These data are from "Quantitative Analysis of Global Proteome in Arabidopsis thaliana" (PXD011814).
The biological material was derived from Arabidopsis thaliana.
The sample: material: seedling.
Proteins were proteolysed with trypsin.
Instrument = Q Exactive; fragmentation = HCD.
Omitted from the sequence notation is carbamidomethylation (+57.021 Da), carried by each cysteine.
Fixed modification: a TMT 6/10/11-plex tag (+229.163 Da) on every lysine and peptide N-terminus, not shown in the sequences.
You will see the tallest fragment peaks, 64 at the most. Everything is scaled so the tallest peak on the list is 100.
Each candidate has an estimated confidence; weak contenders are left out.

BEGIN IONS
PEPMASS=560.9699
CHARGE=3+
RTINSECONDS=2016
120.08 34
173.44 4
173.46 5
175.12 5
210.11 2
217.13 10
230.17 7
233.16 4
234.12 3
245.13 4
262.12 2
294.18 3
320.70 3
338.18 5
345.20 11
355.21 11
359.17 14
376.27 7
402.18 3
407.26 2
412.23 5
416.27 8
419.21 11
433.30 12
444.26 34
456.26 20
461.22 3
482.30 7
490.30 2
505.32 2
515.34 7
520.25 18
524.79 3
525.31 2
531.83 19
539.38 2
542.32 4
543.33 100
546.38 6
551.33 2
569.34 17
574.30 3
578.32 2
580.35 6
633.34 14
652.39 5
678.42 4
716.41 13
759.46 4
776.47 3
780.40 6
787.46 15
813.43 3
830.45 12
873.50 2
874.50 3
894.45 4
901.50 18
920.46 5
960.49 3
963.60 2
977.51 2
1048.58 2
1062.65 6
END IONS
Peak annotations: Imm-F = 120.08 | y1+ = 175.12 | y3++ = 210.11 | internal PF-CO = 217.13 | intact tag = 230.17 | internal FN-CO = 234.12 | internal PF = 245.13 | internal FN = 262.12 | b1+ = 345.20 | y3-CH4SO+ = 355.21 | internal PFN = 359.17 | y3-NH3+ = 402.18 | a2+ = 416.27 | y3+ = 419.21 | b2+ = 444.26 | y4-CH4SO+ = 456.26 | a3+ = 515.34 | y4+ = 520.25 | b3+ = 543.33 | y5-CH4SO+ = 569.34 | y5+ = 633.34 | y6-CH4SO+ = 716.41 | a5+ = 759.46 | y6+ = 780.40 | b5+ = 787.46 | y7-CH4SO+ = 830.45 | a6+ = 873.50 | y7+ = 894.45 | b6+ = 901.50 | y8-CH4SO+ = 977.51
Proposed peptide: DVVPFNFLTPM[Oxidation]R
Assignment confidence: confident
Modifications: oxidation on M11
Elemental formula: C75[13C]4H122N17[15N]O20S
Calculated monoisotopic mass: 1679.8908 Da
Precursor mass error: -1.7 ppm
Matched intensity: 73%
Cleavages seen: 9 of 11
Order not fixed by the main ion series: P4-F5, P10-M11